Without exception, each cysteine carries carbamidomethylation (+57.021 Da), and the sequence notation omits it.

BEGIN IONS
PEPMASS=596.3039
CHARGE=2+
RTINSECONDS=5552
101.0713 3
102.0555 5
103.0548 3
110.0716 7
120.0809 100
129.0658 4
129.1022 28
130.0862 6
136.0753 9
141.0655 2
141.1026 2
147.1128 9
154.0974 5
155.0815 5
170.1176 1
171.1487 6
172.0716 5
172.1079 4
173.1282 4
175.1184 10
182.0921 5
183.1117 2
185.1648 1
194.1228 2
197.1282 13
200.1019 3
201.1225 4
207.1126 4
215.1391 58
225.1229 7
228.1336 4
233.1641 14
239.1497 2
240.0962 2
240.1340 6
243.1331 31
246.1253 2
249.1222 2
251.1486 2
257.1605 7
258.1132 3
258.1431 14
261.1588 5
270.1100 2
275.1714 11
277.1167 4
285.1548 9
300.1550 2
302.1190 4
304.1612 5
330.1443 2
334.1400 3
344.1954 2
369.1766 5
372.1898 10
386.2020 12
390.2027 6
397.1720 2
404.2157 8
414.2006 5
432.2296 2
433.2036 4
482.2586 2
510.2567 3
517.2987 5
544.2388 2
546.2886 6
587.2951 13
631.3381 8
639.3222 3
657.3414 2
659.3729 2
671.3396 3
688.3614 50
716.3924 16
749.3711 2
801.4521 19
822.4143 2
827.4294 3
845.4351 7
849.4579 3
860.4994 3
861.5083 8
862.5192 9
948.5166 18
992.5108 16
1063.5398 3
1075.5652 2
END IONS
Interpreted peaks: immonium F at 120.0809 | y8 at 992.5108 | y6 at 716.3924 | precursor-H2O^2 at 587.2951 | y1 at 175.1184 | y7 at 845.4351 | y4 at 546.2886 | immonium E at 102.0555 | y2 at 304.1612 | b2-H2O at 182.0921 | y3 at 433.2036 | a2 at 172.1079 | y9 at 1063.5398 | b2 at 200.1019 | a1 at 101.0713 | internal-FEG at 334.1400 | y7-H2O at 827.4294 | y5 at 659.3729 | b3-NH3 at 330.1443 | internal-EGL at 300.1550
Best hit: QAFEGLLEER (confidence 99%)
Elemental formula: C52H82N14O18; Theoretical neutral mass: 1190.5932 Da; Precursor mass error: +0.1 ppm; Explained intensity: 29%; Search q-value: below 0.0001; Precursor neutral mass: 1190.593 Da; Stretches of unproven order: none
Apparently also in the isolation window: ELFLGNIEQK/2 at m/z 595.82, with y1 at 147.1128 | b2 at 243.1331 | y2 at 275.1714 | b3 at 390.2027 | y3 at 404.2157 | y4 at 517.2987 | y5 at 631.3381 | y6 at 688.3614 | y8 at 948.5166

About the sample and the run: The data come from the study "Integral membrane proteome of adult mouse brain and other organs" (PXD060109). The origin of the sample is Mus musculus. The sample: genotype: wild type; material: forebrain; extract: integral membrane fraction (carbonate-extracted); time: adult. The protease used was trypsin.